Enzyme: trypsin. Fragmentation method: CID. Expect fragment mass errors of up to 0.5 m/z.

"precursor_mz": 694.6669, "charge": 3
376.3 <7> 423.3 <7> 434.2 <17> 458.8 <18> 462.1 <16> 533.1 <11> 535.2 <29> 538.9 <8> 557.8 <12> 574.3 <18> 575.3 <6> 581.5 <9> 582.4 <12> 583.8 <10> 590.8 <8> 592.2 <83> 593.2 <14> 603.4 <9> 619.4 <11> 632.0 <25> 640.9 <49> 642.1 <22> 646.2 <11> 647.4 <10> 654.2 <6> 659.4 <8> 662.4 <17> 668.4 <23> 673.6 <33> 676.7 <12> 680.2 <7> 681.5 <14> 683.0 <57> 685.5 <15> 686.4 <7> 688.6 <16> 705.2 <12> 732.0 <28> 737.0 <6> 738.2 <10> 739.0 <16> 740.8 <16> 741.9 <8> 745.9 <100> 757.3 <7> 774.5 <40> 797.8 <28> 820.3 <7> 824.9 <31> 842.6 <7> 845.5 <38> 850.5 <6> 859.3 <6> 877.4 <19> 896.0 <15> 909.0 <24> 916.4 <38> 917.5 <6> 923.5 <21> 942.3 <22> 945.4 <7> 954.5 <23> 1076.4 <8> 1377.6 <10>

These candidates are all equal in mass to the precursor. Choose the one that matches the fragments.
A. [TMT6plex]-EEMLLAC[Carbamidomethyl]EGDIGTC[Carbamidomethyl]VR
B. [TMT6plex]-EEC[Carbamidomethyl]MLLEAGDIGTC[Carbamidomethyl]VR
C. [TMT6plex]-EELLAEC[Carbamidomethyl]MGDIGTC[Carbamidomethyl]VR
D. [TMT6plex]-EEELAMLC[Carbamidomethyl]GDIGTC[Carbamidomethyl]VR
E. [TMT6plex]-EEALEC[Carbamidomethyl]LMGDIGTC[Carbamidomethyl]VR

A, peptide [TMT6plex]-EEMLLAC[Carbamidomethyl]EGDIGTC[Carbamidomethyl]VR. b and y ions matched: 14 for A, 9 for B, 8 for C, 10 for D and 9 for E.

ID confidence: 99%
Peak annotations:
423.3: b5^2
434.2: y3
458.8: b6^2
535.2: y4
538.9: b7^2
583.8: y10^2
592.2: y5
593.2: y5+i
603.4: b8^2
619.4: y11^2 or b3
632.0: b9^2
680.2: b10-H2O^2
705.2: y6
737.0: b11-H2O^2
745.9: b11^2
774.5: b12^2
797.8: y14^2
820.3: y7
824.9: b13^2
845.5: b5
859.3: y8-H2O
877.4: y8
896.0: b14-H2O^2
916.4: b6
917.5: b6+i
945.4: b15-H2O^2
954.5: b15^2
1076.4: b7
1377.6: b10